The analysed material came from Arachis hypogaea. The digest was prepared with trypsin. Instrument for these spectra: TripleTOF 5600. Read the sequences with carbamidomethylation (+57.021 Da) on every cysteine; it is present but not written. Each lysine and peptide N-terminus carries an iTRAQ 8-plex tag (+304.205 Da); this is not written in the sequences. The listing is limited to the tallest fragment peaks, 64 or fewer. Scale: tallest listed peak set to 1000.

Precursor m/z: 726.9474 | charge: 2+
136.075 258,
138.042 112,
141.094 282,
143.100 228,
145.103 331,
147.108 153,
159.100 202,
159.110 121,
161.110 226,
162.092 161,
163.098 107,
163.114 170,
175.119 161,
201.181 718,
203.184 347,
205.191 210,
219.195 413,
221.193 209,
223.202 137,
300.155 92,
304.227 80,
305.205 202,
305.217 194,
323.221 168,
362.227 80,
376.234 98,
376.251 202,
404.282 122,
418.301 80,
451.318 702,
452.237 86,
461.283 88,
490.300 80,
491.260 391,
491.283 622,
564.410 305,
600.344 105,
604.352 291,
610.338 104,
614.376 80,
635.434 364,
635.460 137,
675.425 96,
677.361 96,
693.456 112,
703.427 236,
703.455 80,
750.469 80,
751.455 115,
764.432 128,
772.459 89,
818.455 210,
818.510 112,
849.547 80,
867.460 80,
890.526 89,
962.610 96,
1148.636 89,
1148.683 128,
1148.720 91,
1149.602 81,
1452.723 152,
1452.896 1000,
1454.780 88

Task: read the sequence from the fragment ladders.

With m/z 726.9474 and charge 2+, the precursor has a neutral mass of 1451.880 Da.

Start at 19.018 (water plus a proton) and follow the y series from the C-terminus:
y1 451.318: +432.300 = K(+304.21)
y2 564.410: +113.092 = L/I
y3 635.434: +71.024 = A
y4 750.469: +115.035 = possibly D
y5 849.547: +99.078 = V
How far from the last y ion to MH+? 603.34 = residues left unassigned

b-ion series, N-terminus onward, starting at 1.007 (a proton):
b1 376.251: +375.244 = A with the terminal +304.21
b2 491.283: +115.032 = D
b3 604.352: +113.069 = L/I
b4 703.427: +99.075 = V
b5 818.455: +115.028 = possibly D
Spacing between the final b ion and MH+ minus water: 616.42 = residues left unassigned

That gives ADLV<115.028>ALK; these steps do not settle the rest. Read L as L or I.

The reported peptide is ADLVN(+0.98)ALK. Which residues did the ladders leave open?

115.028 = N(+0.98) (calculated 115.027)
The peptide's calculated mass is 1451.881 Da.

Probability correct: 99%
Annotated peaks: 1452.896 is prec | 451.318 is y1 | 491.283 is b2 | 635.434 is y3 | 564.410 is y2 | 604.352 is b3 | 703.427 is b4 | 818.455 is b5 | 376.251 is b1 | 962.610 is y6 | 300.155 is N(+0.98)AL internal | 750.469 is y4 | 849.547 is y5